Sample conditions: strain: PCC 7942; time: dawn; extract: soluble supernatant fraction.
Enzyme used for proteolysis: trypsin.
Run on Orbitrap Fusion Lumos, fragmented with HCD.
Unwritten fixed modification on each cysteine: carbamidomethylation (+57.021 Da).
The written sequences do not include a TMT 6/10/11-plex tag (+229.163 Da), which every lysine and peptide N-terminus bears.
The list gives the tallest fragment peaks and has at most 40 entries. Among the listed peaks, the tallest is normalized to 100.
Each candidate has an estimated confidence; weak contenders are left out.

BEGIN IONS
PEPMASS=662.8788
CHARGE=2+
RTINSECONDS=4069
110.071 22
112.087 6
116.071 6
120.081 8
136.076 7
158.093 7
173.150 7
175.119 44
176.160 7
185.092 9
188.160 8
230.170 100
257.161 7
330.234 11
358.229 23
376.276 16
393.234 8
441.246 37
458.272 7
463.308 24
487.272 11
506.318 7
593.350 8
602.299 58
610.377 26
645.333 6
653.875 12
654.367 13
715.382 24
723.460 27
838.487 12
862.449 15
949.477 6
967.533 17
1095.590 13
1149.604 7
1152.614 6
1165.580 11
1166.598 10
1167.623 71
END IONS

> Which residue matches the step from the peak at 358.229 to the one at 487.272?
The gap comes to 129.043. The residue that fits is glutamate (E), residue mass 129.043.

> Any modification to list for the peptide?
Negative.

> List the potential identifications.
1. QEDIFSK (0.99)

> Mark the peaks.
y1 376.28
y2 463.31
y3 610.38
y4 723.46
y5 838.49
y6 967.53
b1 358.23
b2 487.27
b3 602.30
b4 715.38
b5 862.45
b6 949.48
y3-17 593.35
a1 330.23
parent-18^2 653.88
parent-17^2 654.37
F immonium 120.08
whole tag 230.17

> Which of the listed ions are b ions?
b1, b2, b3, b4, b5 and b6.

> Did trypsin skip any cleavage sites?
None.

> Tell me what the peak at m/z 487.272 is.
What appears at m/z 487.272 is b2, namely the first 2 residues (QE), charge 1+.